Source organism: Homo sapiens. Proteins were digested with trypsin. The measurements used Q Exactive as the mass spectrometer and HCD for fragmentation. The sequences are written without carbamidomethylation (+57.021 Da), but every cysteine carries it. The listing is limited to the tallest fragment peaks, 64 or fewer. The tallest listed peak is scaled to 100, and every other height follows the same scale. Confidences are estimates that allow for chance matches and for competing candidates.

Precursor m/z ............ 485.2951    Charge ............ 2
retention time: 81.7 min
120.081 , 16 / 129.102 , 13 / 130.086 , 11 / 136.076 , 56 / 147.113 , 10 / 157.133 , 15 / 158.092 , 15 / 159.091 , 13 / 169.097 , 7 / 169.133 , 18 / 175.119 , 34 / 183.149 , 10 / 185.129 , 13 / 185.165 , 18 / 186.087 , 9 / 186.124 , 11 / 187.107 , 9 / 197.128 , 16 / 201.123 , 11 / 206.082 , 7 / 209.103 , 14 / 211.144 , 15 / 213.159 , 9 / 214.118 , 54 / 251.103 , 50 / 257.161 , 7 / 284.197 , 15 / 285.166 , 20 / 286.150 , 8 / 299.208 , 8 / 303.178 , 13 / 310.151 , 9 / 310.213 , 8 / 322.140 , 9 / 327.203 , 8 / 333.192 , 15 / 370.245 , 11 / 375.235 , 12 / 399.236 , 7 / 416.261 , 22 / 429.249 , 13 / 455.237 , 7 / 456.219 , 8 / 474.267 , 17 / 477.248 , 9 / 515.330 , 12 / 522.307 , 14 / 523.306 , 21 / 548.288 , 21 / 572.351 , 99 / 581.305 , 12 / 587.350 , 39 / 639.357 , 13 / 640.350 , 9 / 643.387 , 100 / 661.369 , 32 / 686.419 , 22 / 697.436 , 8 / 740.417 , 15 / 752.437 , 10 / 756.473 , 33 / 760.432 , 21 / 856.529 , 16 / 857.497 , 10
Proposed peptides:
1. GGVLAGVIGAR: confident
Formula: C42H76N14O12; Calculated mass: 968.5767 Da; Precursor mass error: -1.1 ppm; Share of listed intensity explained: 39%; Bonds covered: 7 of 10; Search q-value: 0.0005; From protein: Adenylate cyclase type 3 (ADCY3, O60266); Protein positions: 1047-1057; Precursor neutral mass: 968.576 Da
Fragment assignments: y1 = 175.12, y3 = 303.18, y4 = 416.26, y5 = 515.33, y6 = 572.35, y7 = 643.39, y8 = 756.47, b3 = 214.12, b4 = 327.20, y1-NH3 = 158.09, y3-H2O = 285.17, y3-NH3 = 286.15, y4-NH3 = 399.24, a3 = 186.12, a4 = 299.21, int. VLA = 284.20